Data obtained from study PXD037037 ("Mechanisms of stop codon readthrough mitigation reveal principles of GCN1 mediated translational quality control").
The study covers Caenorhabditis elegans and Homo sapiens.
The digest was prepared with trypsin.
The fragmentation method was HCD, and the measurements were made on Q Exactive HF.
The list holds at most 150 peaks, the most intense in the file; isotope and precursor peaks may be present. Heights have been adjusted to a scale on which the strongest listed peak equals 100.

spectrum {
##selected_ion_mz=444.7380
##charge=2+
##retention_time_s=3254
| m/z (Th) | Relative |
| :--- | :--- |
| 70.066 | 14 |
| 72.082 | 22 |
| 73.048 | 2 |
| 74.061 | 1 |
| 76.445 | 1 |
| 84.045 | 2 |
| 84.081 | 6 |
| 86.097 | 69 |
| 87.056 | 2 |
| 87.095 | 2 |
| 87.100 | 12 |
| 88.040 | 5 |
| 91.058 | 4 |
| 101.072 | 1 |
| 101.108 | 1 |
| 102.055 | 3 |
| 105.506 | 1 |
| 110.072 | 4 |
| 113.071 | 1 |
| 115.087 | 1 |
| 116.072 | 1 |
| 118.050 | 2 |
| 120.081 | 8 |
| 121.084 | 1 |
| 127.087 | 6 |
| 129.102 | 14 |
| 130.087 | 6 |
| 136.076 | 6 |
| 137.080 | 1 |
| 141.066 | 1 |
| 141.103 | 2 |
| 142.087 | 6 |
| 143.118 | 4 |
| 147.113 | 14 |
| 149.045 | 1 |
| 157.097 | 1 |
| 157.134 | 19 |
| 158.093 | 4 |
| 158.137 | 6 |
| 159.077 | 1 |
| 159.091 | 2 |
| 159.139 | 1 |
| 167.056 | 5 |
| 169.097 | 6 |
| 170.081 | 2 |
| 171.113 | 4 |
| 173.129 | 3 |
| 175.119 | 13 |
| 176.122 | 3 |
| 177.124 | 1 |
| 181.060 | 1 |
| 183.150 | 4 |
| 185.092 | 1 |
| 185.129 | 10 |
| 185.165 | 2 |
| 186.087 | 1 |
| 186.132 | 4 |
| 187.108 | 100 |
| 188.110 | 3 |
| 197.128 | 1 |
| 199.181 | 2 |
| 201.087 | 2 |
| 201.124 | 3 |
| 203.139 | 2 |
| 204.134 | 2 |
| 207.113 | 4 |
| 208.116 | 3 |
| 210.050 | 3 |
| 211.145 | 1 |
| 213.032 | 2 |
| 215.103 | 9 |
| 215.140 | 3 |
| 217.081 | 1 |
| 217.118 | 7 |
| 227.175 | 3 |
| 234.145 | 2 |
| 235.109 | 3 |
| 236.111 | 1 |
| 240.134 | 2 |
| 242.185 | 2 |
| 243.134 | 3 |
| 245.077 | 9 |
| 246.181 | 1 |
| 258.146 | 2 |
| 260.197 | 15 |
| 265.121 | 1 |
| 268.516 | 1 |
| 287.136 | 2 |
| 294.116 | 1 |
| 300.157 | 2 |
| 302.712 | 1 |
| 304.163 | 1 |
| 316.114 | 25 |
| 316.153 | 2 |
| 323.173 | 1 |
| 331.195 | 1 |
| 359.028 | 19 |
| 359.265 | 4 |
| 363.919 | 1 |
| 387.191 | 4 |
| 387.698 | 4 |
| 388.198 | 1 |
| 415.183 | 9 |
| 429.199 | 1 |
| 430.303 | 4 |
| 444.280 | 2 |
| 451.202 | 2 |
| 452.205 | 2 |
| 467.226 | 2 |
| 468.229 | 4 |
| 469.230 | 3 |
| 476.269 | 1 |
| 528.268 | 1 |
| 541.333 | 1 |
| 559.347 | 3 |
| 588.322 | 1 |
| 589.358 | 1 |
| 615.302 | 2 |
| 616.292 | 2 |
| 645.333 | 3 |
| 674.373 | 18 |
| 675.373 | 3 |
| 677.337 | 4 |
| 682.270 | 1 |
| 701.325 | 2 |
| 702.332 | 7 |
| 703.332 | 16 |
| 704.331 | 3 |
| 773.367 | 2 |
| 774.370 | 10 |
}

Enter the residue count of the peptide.
8 residues long.

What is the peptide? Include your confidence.
DVDEAVLK 99%

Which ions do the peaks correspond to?
72.082: immonium V
84.045: immonium E-H2O
84.081: immonium K-NH3
86.097: immonium L/I
87.100: immonium L/I isotope
88.040: a1
101.108: immonium K
102.055: immonium E
129.102: y1-H2O
130.087: y1-NH3
143.118: int(AV-CO)
147.113: y1
171.113: int(AV)
187.108: a2
188.110: a2 isotope
201.087: int(EA)
215.103: b2
217.081: int(DE-CO)
242.185: y2-H2O
245.077: int(DE)
260.197: y2
300.157: int(EAV)
316.114: int(DEA)
359.265: y3
415.183: int(VDEA)
430.303: y4
541.333: y5-H2O
559.347: y5
674.373: y6
675.373: y6 isotope